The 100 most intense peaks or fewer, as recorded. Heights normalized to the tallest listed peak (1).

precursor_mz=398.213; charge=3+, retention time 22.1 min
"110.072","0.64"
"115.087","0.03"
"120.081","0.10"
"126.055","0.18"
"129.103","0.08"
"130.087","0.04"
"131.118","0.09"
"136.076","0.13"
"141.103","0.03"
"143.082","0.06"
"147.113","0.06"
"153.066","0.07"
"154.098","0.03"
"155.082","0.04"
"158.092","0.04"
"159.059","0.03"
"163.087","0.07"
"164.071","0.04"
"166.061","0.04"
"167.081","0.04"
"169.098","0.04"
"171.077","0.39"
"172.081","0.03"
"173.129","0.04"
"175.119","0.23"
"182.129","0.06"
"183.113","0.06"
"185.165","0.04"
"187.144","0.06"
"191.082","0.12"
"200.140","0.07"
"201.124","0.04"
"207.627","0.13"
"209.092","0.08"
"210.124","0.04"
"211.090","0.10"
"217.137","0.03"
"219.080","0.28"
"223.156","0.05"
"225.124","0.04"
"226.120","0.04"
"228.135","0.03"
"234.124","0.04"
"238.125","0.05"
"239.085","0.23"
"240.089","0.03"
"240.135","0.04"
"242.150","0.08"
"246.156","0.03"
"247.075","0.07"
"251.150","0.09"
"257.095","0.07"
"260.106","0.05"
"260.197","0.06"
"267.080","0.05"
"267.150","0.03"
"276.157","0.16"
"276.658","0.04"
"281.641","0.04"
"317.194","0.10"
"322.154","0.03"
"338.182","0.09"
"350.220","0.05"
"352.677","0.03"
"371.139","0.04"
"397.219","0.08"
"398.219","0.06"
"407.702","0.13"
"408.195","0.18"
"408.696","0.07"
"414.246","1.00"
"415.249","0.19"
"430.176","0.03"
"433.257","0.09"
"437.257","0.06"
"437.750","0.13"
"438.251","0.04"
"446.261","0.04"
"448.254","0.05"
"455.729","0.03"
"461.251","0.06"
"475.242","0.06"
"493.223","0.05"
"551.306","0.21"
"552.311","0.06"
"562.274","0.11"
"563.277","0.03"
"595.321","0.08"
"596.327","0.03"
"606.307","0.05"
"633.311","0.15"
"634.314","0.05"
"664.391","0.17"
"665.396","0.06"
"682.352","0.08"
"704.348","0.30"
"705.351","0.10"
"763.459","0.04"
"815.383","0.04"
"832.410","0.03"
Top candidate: (+42.01)-QMQVLHPAAR
Confidence: leaning, 80%
Runners-up: none
Marked peaks: 175.119 [y(1)+]; 246.156 [y(2)+]; 317.194 [y(3)+]; 414.246 [y(4)+]; 207.627 [y(4)++]; 551.306 [y(5)+]; 276.157 [y(5)++]; 664.391 [y(6)+]; 763.459 [y(7)+]; 446.261 [y(8)++]; 171.077 [b(1)+]; 430.176 [b(3)+]; 158.092 [y(1)-NH3+]; 437.750 [y(8)-NH3++]; 143.082 [a(1)+]; 240.135 [internal PAA]; 350.220 [internal VLH]; 110.072 [immonium H]; 172.081 [b(1)+ M+1]; 276.658 [y(5)++ M+1]; 415.249 [y(4)+ M+1]; 438.251 [y(8)-NH3++ M+1]; 552.311 [y(5)+ M+1]; 665.396 [y(6)+ M+1]

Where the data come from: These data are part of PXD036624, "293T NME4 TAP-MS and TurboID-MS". Source organism: Homo sapiens. Protease: trypsin. The peptide ions were fragmented by HCD; the mass spectrometer was Q Exactive HF.